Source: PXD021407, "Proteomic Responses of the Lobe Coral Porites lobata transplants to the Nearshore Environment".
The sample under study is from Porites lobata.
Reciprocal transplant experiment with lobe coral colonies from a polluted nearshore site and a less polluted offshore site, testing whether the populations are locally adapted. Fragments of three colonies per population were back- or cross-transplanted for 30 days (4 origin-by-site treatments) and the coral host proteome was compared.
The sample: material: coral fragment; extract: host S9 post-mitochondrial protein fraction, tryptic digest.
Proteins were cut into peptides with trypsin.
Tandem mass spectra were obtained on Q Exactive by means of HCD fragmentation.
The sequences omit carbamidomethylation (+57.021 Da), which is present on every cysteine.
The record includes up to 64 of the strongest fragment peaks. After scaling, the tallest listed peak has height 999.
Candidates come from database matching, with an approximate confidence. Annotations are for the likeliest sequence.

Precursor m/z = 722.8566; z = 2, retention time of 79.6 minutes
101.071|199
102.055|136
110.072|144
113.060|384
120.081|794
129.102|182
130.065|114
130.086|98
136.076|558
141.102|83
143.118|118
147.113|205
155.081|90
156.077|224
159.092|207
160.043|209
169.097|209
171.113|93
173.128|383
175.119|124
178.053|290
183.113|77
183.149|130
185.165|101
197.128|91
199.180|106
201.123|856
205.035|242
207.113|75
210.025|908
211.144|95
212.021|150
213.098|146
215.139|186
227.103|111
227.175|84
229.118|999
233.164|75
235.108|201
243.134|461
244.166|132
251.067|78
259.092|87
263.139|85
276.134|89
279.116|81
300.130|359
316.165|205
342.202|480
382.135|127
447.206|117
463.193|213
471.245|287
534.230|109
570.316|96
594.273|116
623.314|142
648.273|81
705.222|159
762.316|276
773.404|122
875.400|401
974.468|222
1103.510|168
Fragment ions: 156.077 (y1) | 213.098 (y2) | 300.130 (y3) | 463.193 (y4) | 534.230 (y5) | 648.273 (y6) | 762.316 (y7) | 875.400 (y8) | 974.468 (y9) | 1103.510 (y10) | 229.118 (b2) | 342.202 (b3) | 471.245 (b4) | 570.316 (b5) | 201.123 (a2) | 102.055 (E immonium) | 110.072 (H immonium) | 136.076 (Y immonium)
Ranking:
1) DLLEVLNNAYSGH (high, 99%)
Modifications: none; Formula: C63H97N17O22; Calculated mass: 1443.6994 Da; Precursor error: -0.5 ppm; Protein match: Uncharacterized protein (PLOB_00035492, A0ABN8MWE1); Protein's organism: Porites lobata